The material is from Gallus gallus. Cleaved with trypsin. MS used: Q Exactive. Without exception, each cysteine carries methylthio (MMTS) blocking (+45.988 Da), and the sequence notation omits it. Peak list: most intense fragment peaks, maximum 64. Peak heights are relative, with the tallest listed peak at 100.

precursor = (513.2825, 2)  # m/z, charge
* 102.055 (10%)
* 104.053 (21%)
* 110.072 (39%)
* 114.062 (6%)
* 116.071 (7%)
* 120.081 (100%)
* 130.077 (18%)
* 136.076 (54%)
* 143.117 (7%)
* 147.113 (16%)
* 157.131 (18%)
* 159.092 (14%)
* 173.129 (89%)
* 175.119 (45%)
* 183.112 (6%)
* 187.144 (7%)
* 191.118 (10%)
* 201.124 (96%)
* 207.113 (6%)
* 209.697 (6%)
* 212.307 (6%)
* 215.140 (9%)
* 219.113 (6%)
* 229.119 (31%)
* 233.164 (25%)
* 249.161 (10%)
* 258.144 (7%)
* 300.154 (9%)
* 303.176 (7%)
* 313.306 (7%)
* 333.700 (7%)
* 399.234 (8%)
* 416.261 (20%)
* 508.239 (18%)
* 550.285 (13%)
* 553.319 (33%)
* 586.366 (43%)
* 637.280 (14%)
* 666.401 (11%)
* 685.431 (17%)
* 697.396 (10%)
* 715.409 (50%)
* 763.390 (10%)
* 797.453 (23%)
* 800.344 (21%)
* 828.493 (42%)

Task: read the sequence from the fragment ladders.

The precursor's neutral mass is 1024.550 Da, given m/z 513.2825 and charge 2+.

The y series goes from the C-terminus, and its starting value is water plus a proton (19.018):
y1 175.119: +156.101 = R
y2 303.176: +128.057 = Q
y3 416.261: +113.085 = L/I
y4 553.319: +137.058 = H
y5 666.401: +113.082 = L/I
y6 797.453: +131.052 = M
Remainder from the last y ion to MH+: 228.10 = possibly D + L/I, or E + V, or M + P, or N + N

From these steps alone: [228.10 Da]MLHLQR. L is written for L/I.

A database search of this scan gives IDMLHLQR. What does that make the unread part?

228.10: ID, 228.111 by calculation
Its calculated mass is 1024.549 Da, and the precursor gives 1024.550.

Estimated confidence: firm
Identified fragments: [(104.053, "immonium M"), (110.072, "immonium H"), (175.119, "y1"), (201.124, "a2"), (229.119, "b2"), (303.176, "y2"), (333.700, "y5++"), (399.234, "y6++"), (416.261, "y3"), (553.319, "y4"), (666.401, "y5"), (797.453, "y6")]